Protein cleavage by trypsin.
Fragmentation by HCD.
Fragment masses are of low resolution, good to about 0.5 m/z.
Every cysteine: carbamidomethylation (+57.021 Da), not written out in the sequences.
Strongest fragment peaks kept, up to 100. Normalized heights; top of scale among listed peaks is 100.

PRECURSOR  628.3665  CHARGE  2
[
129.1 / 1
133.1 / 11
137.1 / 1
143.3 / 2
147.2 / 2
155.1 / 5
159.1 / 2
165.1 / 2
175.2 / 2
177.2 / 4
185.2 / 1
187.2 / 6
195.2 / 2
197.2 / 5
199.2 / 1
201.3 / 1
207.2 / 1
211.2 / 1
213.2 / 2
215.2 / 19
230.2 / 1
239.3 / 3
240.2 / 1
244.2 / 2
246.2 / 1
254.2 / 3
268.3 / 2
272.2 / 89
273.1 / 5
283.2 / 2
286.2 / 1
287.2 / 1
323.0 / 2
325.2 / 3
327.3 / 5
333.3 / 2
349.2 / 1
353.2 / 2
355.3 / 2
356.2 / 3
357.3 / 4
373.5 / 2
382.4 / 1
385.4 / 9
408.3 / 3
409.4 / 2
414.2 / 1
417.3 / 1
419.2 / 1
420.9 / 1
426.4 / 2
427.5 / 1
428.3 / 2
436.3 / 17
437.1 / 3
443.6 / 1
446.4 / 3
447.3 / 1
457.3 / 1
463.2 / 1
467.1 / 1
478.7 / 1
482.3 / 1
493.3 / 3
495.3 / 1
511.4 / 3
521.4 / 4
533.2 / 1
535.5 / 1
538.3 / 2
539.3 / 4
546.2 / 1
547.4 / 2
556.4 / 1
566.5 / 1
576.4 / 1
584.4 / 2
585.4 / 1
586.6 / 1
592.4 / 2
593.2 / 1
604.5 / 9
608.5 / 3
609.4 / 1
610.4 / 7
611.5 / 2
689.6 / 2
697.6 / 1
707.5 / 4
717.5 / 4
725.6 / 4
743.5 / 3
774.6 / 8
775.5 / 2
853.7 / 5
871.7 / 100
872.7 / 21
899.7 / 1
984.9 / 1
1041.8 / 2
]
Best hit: (fo)-SVGLPGLGTLSVK (confidence 0.90)
Mods: formylation on the N-terminus
Precursor mass error: +0.1 ppm
Share of listed intensity explained: 66%
Bond coverage: 10 of 12
From protein: DNA-binding protein HU (hup, Q9RZ89)
Location: 74-86
Taxon: Deinococcus radiodurans
Order not fixed by the main ion series: S1-V2, S11-V12
Assignments: 147.2 y(1), 187.2 a(2), 197.2 b(2)-H2O, 215.2 b(2), 254.2 b(3)-H2O, 272.2 b(3), 333.3 y(3), 357.3 a(4), 385.4 b(4), 436.3 y(9)²⁺, 446.4 y(4), 511.4 a(6), 539.3 b(6), 547.4 y(5), 604.5 y(6), 717.5 y(7), 774.6 y(8), 775.5 y(8) M+1, 853.7 y(9)-H2O, 871.7 y(9), 872.7 y(9) M+1